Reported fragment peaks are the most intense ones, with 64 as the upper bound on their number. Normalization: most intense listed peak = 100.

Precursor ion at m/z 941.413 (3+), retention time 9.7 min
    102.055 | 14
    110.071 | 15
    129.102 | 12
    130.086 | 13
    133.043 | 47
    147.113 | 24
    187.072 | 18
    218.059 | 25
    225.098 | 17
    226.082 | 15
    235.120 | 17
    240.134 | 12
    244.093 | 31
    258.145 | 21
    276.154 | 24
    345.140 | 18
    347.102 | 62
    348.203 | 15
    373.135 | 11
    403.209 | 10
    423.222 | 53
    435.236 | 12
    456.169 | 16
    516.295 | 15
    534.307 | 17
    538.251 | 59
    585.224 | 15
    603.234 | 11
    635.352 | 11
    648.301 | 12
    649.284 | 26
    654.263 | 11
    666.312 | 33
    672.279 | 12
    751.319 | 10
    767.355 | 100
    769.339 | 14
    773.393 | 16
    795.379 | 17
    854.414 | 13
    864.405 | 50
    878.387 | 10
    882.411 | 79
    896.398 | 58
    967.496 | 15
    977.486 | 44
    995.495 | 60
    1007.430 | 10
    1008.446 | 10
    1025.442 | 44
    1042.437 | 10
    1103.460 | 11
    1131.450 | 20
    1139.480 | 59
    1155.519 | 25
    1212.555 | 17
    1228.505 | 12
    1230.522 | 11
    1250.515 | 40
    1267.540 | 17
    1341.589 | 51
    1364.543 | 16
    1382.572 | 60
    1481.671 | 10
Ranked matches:
  LPHSVTC[+57.0215]SLC[+57.0215]GEVDQNEETQDFEK	firm, 99%
Modifications: carbamidomethylation on C7 and carbamidomethylation on C10 | Elemental formula: C116H180N32O46S2 | Theoretical neutral mass: 2821.2171 Da | Intensity explained: 87% | Bonds covered: 21 of 23 | Precursor neutral mass: 2821.217 Da | Order taken from the database: L1-H3
Peak assignments: 147.113 is y1, 276.154 is y2, 423.222 is y3, 538.251 is y4, 666.312 is y5, 767.355 is y6, 896.398 is y7, 1025.442 is y8, 1139.480 is y9, 1267.540 is y10, 1382.572 is y11, 348.203 is b3, 435.236 is b4, 534.307 is b5, 635.352 is b6, 795.379 is b7, 882.411 is b8, 995.495 is b9, 1155.519 is b10, 1212.555 is b11, 1341.589 is b12, 129.102 is y1-H2O, 130.086 is y1-NH3, 258.145 is y2-H2O, 648.301 is y5-H2O, 649.284 is y5-NH3, 878.387 is y7-H2O, 1007.430 is y8-H2O, 1250.515 is y10-NH3, 1364.543 is y11-H2O, 516.295 is b5-H2O, 864.405 is b8-H2O, 977.486 is b9-H2O, 769.339 is b14-H2O(2+), 854.414 is a8, 967.496 is a9, 187.072 is int GE, 218.059 is int C[+57.0215]G, 225.098 is int HS, 235.120 is int PH, 244.093 is int DQ, 345.140 is int TQD, 347.102 is int C[+57.0215]GE, 373.135 is int NEE, 102.055 is imm(E), 110.071 is imm(H), 133.043 is imm(C(cam))

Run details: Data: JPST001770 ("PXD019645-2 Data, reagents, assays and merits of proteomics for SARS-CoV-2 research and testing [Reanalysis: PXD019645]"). The proteins underwent trypsin digestion. Spectra were acquired on Orbitrap Fusion Lumos.